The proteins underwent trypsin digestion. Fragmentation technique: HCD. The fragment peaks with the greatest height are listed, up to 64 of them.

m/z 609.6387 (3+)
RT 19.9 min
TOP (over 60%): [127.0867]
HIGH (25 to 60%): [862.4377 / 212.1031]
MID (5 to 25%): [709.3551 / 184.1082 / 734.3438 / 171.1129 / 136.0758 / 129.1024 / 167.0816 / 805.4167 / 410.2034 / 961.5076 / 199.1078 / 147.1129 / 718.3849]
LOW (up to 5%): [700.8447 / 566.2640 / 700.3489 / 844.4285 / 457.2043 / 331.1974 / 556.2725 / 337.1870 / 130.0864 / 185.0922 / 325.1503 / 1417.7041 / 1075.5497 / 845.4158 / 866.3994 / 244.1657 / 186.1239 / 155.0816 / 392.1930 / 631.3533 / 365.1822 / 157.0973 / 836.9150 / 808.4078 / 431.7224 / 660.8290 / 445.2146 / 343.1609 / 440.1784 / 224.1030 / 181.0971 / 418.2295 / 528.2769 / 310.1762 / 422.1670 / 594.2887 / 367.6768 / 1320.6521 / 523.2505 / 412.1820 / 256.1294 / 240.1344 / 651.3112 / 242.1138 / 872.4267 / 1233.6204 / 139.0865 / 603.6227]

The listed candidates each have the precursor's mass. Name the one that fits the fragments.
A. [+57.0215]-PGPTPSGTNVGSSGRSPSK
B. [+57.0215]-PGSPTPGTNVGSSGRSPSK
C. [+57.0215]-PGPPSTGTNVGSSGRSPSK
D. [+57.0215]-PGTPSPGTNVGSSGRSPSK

[+57.0215]-PGPTPSGTNVGSSGRSPSK, option A. Matches among the b and y ions: 23 for A, 18 for B, 18 for C and 21 for D.

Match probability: 0.85
Peak identities: a1 = 127.0867, y1-18 = 129.1024, y1-17 = 130.0864, y1 = 147.1129, b1 = 155.0816, y3-18^2+ = 157.0973, int(PS-18) = 167.0816, int(PT-28) = 171.1129, int(PT-18) = 181.0971, a2 = 184.1082, int(PS) = 185.0922, int(PT) = 199.1078, b2 = 212.1031, int(PSG-18) = 224.1030, int(PSG) = 242.1138, int(GPT) = 256.1294, y3 = 331.1974, int(TPSG) = 343.1609, b4-18 = 392.1930, b4 = 410.2034, y4 = 418.2295, y9^2+ = 431.7224, int(PSGTN) = 457.2043, int(PSGTNV) = 556.2725, b6 = 594.2887, y6 = 631.3533, b7 = 651.3112, y14^2+ = 660.8290, y15-18^2+ = 700.3489, y15-17^2+ = 700.8447, y15^2+ = 709.3551, y7 = 718.3849, b8-18 = 734.3438, y8 = 805.4167, y17^2+ = 808.4078, y18^2+ = 836.9150, y9-18 = 844.4285, y9-17 = 845.4158, y9 = 862.4377, b9 = 866.3994, y10 = 961.5076, y11 = 1075.5497, y13 = 1233.6204, y14 = 1320.6521, y15 = 1417.7041